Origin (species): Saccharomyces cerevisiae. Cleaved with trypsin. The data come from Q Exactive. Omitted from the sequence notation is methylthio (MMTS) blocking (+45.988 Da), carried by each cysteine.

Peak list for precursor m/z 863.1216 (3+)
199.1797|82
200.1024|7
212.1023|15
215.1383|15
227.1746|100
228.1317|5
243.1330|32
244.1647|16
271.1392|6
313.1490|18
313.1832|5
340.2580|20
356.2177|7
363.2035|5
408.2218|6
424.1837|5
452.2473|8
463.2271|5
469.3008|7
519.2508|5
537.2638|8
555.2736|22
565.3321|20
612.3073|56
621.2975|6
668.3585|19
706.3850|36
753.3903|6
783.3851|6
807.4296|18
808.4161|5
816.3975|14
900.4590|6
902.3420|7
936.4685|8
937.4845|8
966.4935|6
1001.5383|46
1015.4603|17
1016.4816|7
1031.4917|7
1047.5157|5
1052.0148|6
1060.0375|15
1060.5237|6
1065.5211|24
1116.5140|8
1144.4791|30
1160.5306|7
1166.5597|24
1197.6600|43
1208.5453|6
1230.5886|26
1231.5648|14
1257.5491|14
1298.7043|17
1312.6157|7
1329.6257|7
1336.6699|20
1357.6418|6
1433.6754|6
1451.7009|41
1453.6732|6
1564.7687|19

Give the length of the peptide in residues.
Residues: 23.

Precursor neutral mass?
A neutral mass of 2586.343 Da follows from (m/z − 1.00728) × 3.

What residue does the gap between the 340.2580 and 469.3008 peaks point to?
The spacing comes out at 129.0428. That corresponds to glutamate (E), residue mass 129.0426.

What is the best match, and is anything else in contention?
LIIEPNTLELN[Deamidated]GLTEETPHDLPK (0.98)

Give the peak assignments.
199.1797 (a(2)) | 212.1023 (int PN) | 215.1383 (int TL) | 227.1746 (b(2)) | 228.1317 (y(4)-17(2+)) | 243.1330 (int IE) | 244.1647 (y(2)) | 313.1490 (int PNT) | 340.2580 (b(3)) | 356.2177 (int IIE) | 463.2271 (int PHDL) | 469.3008 (b(4)) | 555.2736 (int PNTLE) | 668.3585 (int PNTLEL) | 706.3850 (y(6)) | 807.4296 (y(7)) | 936.4685 (y(8)) | 1047.5157 (y(9)-18) | 1060.0375 (y(19)(2+)) | 1065.5211 (y(9)) | 1166.5597 (y(10)) | 1336.6699 (y(12)) | 1433.6754 (y(13)-18) | 1451.7009 (y(13)) | 1564.7687 (y(14))

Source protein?
Protein STE12 (STE12, P13574), residues 273 to 295.